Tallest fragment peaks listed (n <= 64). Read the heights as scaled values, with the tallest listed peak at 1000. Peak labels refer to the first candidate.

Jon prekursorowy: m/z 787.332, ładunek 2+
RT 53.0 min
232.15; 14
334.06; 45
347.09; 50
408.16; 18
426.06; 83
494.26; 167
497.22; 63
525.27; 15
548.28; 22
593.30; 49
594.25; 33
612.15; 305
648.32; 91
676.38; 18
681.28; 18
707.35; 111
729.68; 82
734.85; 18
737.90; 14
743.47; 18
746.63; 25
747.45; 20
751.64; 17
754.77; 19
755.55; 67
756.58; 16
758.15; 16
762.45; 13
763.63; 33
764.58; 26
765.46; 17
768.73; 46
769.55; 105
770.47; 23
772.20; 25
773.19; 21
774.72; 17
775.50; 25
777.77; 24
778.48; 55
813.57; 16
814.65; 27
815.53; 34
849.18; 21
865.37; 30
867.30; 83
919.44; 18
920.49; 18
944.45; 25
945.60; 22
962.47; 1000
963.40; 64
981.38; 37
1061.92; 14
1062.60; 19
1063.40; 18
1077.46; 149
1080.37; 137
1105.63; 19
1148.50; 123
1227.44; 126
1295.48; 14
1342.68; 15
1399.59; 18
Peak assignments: 232.15: y2 | 347.09: y3 | 494.26: y4 | 593.30: y5 | 707.35: y6 | 865.37: y8 | 962.47: y9 | 1077.46: y10 | 1148.50: y11 | 648.32: y12 2+ | 729.68: y13 2+ | 426.06: b3 | 497.22: b4 | 612.15: b5 | 867.30: b8 | 981.38: b9 | 1080.37: b10 | 1227.44: b11 | 944.45: y9-H2O | 408.16: b3-H2O | 849.18: b8-H2O
Proposed peptides:
1) DYM(ox)ADPSANVFN(deam)GR 99%
Modified residues: oxidation on M3 and deamidation on N12; Formula: C66H96N18O25S

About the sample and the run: The proteins had been digested by trypsin. Fragmentation by CID; spectra measured on LTQ Orbitrap Velos. Fragments were measured at unit resolution, so match them within 0.5 m/z.